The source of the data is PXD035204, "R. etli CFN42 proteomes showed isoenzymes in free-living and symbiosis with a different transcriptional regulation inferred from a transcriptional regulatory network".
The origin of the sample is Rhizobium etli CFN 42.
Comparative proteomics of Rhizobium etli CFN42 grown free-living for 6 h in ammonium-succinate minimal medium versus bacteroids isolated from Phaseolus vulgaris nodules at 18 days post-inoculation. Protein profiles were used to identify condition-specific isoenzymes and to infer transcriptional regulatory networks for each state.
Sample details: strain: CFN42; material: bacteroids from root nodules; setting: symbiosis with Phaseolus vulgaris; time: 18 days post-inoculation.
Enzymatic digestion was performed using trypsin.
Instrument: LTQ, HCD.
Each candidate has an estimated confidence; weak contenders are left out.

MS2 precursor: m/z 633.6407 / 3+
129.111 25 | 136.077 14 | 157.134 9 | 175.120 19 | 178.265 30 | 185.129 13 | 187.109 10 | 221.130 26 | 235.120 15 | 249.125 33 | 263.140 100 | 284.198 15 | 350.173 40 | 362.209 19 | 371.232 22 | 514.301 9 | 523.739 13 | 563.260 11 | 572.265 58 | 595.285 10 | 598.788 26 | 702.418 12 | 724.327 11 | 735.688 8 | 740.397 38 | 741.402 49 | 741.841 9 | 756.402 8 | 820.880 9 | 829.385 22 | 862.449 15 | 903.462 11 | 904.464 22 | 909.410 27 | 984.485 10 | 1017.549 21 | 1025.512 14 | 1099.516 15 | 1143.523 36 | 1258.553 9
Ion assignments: 175.120 y1 | 909.410 y7 | 523.739 y8++ | 1143.523 y9 | 572.265 y9++ | 1258.553 y10 | 829.385 y14++ | 563.260 y9-H2O++ | 741.841 y12-NH3++ | 820.880 y14-NH3++
Matches:
1) GAIGTQLDPHSC(cam)WMLGR: 90%
Theoretical neutral mass: 1897.8927 Da
Precursor mass error: +4.0 ppm
Bonds covered: 6 of 16
Protein: Cystathionine gamma-synthase protein (mdeAf, Q2JZS3)
Position in protein: 269-285
Organism: Rhizobium etli
Measured neutral mass: 1897.900 Da
Order taken from the database: G1-I3, G4-L7, S11-G16